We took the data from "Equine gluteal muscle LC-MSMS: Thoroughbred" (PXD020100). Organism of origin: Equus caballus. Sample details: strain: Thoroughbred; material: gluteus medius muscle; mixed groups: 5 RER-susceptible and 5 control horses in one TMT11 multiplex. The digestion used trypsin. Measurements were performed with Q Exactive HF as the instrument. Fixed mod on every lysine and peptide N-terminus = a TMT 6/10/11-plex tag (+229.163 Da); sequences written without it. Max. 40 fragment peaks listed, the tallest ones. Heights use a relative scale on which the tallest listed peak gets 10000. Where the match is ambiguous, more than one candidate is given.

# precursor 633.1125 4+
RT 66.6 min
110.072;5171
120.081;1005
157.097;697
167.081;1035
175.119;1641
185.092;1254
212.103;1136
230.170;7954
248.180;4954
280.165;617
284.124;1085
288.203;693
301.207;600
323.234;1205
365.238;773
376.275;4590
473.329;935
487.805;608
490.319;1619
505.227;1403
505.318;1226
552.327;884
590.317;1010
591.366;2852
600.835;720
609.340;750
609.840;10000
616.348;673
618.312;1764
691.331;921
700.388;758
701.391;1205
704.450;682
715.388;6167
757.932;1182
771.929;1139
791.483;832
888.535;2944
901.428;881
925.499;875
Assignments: 376.275 is y1 +K, 490.319 is y2 +N, 591.366 is y3 +T, 704.450 is y4 +I, 791.483 is y5 +S, 888.535 is y6 +P, 301.207 is b1 +A, 487.805 is b6²⁺, 552.327 is b7²⁺ +E, 609.840 is b8²⁺ +D, 715.388 is b10²⁺ +PN, 771.929 is b11²⁺ +L, 600.835 is b8-H2O²⁺, 157.097 is PS-CO internal, 167.081 is PS-H2O internal, 185.092 is PS internal, 212.103 is PN internal, 230.170 is whole tag
Best candidate: AASGTKEDPNLVPSITNK (99%)
Modified residues: only the fixed ones | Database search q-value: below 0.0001 | Protein match: Cytochrome c oxidase subunit 5B, mitochondrial (ANKRD23, A0A3Q2HIK9) | Residues: 66-83 | Residues whose order the peaks leave open: A2-K6, P9-N10